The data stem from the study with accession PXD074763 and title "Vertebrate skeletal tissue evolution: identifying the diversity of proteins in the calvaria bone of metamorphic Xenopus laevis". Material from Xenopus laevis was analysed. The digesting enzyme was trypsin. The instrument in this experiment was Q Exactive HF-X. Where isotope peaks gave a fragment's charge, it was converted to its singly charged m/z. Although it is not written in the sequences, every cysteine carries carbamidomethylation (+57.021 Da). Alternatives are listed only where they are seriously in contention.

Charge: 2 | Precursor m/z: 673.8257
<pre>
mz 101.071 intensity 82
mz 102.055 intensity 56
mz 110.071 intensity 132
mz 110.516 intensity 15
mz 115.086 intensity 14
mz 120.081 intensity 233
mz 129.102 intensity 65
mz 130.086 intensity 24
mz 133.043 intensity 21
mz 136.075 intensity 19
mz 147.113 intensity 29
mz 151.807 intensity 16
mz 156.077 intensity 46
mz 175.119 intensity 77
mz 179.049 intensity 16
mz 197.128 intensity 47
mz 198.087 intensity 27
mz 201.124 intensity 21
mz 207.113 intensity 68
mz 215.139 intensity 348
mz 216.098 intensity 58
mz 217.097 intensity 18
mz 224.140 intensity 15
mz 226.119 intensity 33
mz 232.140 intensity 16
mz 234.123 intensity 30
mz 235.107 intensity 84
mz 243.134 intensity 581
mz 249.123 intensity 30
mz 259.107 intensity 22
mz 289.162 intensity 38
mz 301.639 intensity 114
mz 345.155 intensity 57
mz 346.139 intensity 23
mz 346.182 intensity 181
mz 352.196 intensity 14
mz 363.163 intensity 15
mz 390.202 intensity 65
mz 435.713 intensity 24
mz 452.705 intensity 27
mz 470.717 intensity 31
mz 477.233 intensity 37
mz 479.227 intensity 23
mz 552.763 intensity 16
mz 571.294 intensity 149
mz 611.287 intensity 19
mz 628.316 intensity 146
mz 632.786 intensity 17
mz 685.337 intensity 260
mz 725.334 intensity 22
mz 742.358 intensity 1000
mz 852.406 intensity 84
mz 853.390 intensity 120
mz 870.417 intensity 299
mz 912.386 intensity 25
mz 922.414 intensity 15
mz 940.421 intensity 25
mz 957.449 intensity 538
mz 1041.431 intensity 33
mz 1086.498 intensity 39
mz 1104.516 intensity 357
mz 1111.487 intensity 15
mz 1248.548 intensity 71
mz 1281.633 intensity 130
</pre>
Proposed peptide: LEFSQGGGPQGGGR [high]
PTMs: none | Monoisotopic mass: 1345.6375 Da | Explained intensity: 82% | Order taken from the database: L1-E2, P9-Q10
Explained peaks: 742.358 y9 | 243.134 b2 | 957.449 y11 | 1104.516 y12 | 215.139 a2 | 870.417 y10 | 685.337 y8 | 120.081 immonium F | 346.182 y4 | 571.294 y6 | 628.316 y7 | 853.390 y10-NH3 | 235.107 int. FS | 101.071 immonium Q | 175.119 y1 | 207.113 int. FS-CO | 390.202 b3 | 216.098 int. SQ | 345.155 int. FSQ-H2O | 102.055 immonium E | 1086.498 y12-H2O | 289.162 y3 | 477.233 b4 | 226.119 int. PQ | 470.717 y11-NH3++ | 198.087 int. SQ-H2O | 940.421 y11-NH3 | 435.713 y10++ | 479.227 y11++ | 725.334 y9-NH3 | 611.287 y7-NH3 | 217.097 int. FS-H2O | 232.140 y2 | 552.763 y12++ | 363.163 int. FSQ